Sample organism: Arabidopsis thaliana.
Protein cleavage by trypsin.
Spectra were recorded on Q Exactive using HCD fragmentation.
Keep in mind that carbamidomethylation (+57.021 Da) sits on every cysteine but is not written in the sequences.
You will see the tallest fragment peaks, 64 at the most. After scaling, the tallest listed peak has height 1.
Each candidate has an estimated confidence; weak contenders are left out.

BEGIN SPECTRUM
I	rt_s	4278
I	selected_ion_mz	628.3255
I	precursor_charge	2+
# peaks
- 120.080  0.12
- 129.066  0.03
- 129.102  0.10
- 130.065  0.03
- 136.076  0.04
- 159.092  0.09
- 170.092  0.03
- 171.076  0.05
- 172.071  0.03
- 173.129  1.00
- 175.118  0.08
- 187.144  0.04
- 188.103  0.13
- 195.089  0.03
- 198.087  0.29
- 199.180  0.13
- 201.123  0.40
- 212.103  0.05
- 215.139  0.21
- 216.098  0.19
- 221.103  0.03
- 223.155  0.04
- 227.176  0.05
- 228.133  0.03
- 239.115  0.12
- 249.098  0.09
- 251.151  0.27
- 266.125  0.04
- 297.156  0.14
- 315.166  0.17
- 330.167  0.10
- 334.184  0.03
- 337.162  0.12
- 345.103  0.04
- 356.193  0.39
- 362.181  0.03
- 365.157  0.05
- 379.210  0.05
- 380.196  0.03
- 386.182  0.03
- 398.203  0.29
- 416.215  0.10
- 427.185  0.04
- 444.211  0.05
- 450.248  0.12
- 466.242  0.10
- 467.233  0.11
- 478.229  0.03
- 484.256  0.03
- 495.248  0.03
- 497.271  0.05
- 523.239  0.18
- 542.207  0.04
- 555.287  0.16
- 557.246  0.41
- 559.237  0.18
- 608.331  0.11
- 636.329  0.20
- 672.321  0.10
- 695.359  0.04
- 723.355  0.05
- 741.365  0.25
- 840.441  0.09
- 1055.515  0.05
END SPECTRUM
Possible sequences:
  SLNTVWAQHLS [0.99]
Precursor error: +0.6 ppm | Explained intensity: 65% | Bond coverage: 7 of 10 | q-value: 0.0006 | Neutral mass: 1254.636 Da | Cleavage: one end was not made by the enzyme
Interpreted peaks: {"159.092": "imm(W)", "173.129": "a2", "188.103": "internal NT-CO", "198.087": "internal NT-H2O", "201.123": "b2", "216.098": "internal NT", "223.155": "internal HL-CO", "228.133": "internal LN", "251.151": "internal HL", "266.125": "internal QH", "297.156": "b3-H2O", "315.166": "b3", "337.162": "internal AQH", "356.193": "y3", "362.181": "y6-H2O++", "379.210": "internal QHL", "386.182": "internal WAQ", "398.203": "b4-H2O", "416.215": "b4", "450.248": "internal AQHL", "466.242": "y4-H2O", "467.233": "y4-NH3", "484.256": "y4", "497.271": "b5-H2O", "523.239": "internal WAQH", "555.287": "y5", "723.355": "y6-H2O", "741.365": "y6", "840.441": "y7", "1055.515": "y9"}